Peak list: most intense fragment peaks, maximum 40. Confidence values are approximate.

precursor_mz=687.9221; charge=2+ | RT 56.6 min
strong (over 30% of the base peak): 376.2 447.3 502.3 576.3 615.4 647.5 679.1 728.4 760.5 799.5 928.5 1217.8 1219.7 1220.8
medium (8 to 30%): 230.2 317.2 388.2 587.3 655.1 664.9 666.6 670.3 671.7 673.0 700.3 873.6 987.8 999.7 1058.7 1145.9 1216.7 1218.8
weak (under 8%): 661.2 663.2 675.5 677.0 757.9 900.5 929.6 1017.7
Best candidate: [TMT6plex]-QSK[Acetyl]LAEAK[TMT6plex]
Probability: 0.95
Mods: a TMT 6/10/11-plex tag on the N-terminus, acetylation on K3 and a TMT 6/10/11-plex tag on K8 | Elemental formula: C55[13C]8H109N13[15N]2O18 | Monoisotopic mass: 1373.8284 Da | Bonds covered: 6 of 7 | Precursor neutral mass: 1373.830 Da
Peak annotations:
y1 376.2
y2 447.3
y3 576.3
a3 587.3
b3 615.4
y4 647.5
precursor-H2O(2+) 679.1
b4 728.4
y5 760.5
b5 799.5
a6 900.5
b6 928.5
b6 13C 929.6
b7 or y7-H2O 999.7
y7 1017.7

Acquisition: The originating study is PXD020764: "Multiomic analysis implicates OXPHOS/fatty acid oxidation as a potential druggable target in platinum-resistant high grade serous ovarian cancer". Sample from Homo sapiens. The sample: material: cells; health: high grade serous ovarian cancer; extract: acetyl-lysine peptide enrichment (acetylome); multiplexed conditions: cell line pairs (platinum-sensitive and resistant), carboplatin 8 h, 24 h or vehicle, plus bridge channel. Digest: trypsin. These are CID spectra acquired on Orbitrap Fusion. Low-resolution MS/MS; allow 0.5 m/z on fragment masses.